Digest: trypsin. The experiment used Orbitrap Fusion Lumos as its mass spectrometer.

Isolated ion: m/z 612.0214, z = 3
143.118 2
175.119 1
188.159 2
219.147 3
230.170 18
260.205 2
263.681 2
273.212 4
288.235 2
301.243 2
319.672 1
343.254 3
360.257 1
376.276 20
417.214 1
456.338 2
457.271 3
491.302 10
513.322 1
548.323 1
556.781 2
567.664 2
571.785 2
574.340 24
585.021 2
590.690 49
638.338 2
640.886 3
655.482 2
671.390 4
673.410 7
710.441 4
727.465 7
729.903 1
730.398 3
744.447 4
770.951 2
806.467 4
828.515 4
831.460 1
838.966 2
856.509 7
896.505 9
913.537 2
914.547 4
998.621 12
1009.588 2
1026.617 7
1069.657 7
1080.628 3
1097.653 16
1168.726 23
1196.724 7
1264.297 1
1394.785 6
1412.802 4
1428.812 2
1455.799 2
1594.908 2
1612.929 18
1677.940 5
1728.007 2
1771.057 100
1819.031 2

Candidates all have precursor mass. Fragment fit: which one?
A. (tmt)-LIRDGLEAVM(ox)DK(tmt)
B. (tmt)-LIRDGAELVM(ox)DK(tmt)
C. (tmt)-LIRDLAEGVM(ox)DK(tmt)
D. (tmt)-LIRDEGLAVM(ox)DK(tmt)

D, that is, (tmt)-LIRDEGLAVM(ox)DK(tmt). Matched fragment ions of the b and y series: 11 for A, 10 for B, 10 for C and 13 for D.

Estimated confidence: 0.99
Assigned peaks: tag ion 230.170, y3++ 319.672, b1 343.254, y1 376.276, b2 456.338, b6++ 457.271, y2 491.302, y3-CH4SO 574.340, precursor-CH4SO+++ 590.690, y3 638.338, y4-CH4SO 673.410, b4-NH3 710.441, b4 727.465, y5-CH4SO 744.447, a5 828.515, b5 856.509, b6-NH3 896.505, b6 913.537, y7-CH4SO 914.547, a7 998.621, b7-NH3 1009.588, b7 1026.617, a8 1069.657, b8-NH3 1080.628, b8 1097.653, a9 1168.726, b9 1196.724, b11-CH4SO 1394.785